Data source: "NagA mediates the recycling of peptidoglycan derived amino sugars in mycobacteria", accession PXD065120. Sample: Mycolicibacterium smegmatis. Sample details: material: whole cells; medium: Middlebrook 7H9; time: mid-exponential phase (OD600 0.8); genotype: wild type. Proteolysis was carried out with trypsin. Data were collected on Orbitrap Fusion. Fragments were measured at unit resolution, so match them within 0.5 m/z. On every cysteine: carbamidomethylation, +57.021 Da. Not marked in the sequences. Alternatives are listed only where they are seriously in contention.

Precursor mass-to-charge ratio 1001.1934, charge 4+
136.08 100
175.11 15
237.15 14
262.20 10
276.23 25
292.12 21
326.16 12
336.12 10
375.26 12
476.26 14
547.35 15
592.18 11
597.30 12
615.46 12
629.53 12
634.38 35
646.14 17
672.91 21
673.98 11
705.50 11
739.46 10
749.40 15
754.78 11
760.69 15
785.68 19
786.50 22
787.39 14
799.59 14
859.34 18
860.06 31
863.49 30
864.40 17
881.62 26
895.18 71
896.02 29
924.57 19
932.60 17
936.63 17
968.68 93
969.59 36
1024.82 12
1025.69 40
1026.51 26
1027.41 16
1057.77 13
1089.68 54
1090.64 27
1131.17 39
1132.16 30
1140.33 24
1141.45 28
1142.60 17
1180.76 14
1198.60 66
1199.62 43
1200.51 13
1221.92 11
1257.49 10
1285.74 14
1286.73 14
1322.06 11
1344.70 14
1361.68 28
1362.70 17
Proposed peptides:
* NFRNEGVDSTHSPEFAM(+15.99)LETYQAYGDYNDSATVTR (prob. 99%)
Modifications: oxidation on M17
Monoisotopic mass: 4000.7446 Da
Precursor error: -0.0 ppm
Measured neutral mass: 4000.744 Da
Ion assignments:
175.11 → y1
276.23 → y2
375.26 → y3
476.26 → y4
547.35 → y5
634.38 → y6
749.40 → y7
863.49 → y8
1026.51 → y9
1141.45 → y10
1198.60 → y11
1361.68 → y12
262.20 → b2
932.60 → b8
1257.49 → b11
629.53 → b11++
1344.70 → b12
672.91 → b12++
859.34 → b15++
895.18 → b16++
968.68 → b17++
1089.68 → b19++
1140.33 → b20++
760.69 → b20+++
1221.92 → b21++
1285.74 → b22++
1131.17 → b20-H2O++
136.08 → Y immonium
864.40 → y8 M+1
1027.41 → y9 M+1
1142.60 → y10 M+1
1199.62 → y11 M+1
1362.70 → y12 M+1